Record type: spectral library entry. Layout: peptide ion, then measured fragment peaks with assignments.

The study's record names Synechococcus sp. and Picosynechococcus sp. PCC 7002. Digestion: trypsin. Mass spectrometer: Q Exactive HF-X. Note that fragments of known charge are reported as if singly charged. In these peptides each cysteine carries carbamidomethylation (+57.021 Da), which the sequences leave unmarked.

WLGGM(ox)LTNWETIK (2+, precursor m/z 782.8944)
200.142 | 290;
215.137 | 97;
226.119 | 90;
228.134 | 107 int LGG;
235.144 | 261;
242.150 | 101;
255.148 | 586;
263.139 | 108;
272.175 | 1000 a2;
288.205 | 109;
300.169 | 151 b2;
361.245 | 115 y3;
490.283 | 116 y4;
541.427 | 110;
790.405 | 138 y6;
891.442 | 129 y7;
915.586 | 104;
993.482 | 148;
1004.533 | 146 y8;
1100.623 | 271;
1172.666 | 145;
1201.613 | 610 y11-64;
1265.602 | 355 y11;
1266.627 | 125;
1301.695 | 128;
1314.697 | 113 y12-64;
1378.671 | 127 y12
Confidence: 99%

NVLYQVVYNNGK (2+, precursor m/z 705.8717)
200.103 | 71;
204.134 | 124 y2;
212.102 | 93;
214.119 | 1000 b2;
219.427 | 70;
240.099 | 97;
249.161 | 94;
258.105 | 84;
258.160 | 88;
292.130 | 128 int YQ;
301.150 | 83 y3-17;
309.191 | 82 b3-18;
311.136 | 77;
318.177 | 123 y3;
327.202 | 480 b3;
415.192 | 93 y4-17;
432.219 | 281 y4;
439.258 | 74;
578.249 | 91 y5-17;
595.287 | 455 y5;
605.783 | 80;
663.851 | 89;
694.347 | 349 y6;
793.415 | 312 y7;
904.447 | 190 y8-17;
921.478 | 139 y8;
1084.531 | 263 y9;
1085.560 | 129;
1180.605 | 80 y10-17;
1197.618 | 234 y10
Confidence: 99%